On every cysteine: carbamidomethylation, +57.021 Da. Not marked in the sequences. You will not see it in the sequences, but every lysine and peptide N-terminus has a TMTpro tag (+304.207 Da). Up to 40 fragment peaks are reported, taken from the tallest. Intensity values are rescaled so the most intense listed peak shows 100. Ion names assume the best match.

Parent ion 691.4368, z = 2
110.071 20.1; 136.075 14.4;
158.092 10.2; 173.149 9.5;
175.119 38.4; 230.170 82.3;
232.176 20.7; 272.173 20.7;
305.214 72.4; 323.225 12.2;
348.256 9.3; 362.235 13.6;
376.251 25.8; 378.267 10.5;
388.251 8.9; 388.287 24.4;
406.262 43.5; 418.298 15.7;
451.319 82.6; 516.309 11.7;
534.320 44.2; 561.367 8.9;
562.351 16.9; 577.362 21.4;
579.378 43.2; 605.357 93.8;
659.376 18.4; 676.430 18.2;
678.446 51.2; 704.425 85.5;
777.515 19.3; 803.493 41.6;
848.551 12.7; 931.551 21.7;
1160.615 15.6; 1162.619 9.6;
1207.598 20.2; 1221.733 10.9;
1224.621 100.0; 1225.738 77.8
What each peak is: 451.32 y1, 579.38 y2, 678.45 y3, 777.52 y4, 848.55 y5, 406.26 b1, 534.32 b2, 605.36 b3, 704.43 b4, 803.49 b5, 931.55 b6, 561.37 y2-18, 562.35 y2-17, 516.31 b2-18, 378.27 a1, 577.36 a3, 676.43 a4, 305.21 cleaved tag
Ranked matches:
1) TQAVVQK, 0.99
Modified residues: only the fixed ones | Theoretical neutral mass: 1380.8586 Da | Precursor error: +0.3 ppm | Bond coverage: 6 of 6 | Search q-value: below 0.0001 | Organism: Mus musculus | Residues the ladder does not order: none

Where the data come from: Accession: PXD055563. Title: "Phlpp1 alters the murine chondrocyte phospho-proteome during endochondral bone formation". Source organism: Mus musculus. Protein cleavage by trypsin. Measured on Orbitrap Fusion Lumos.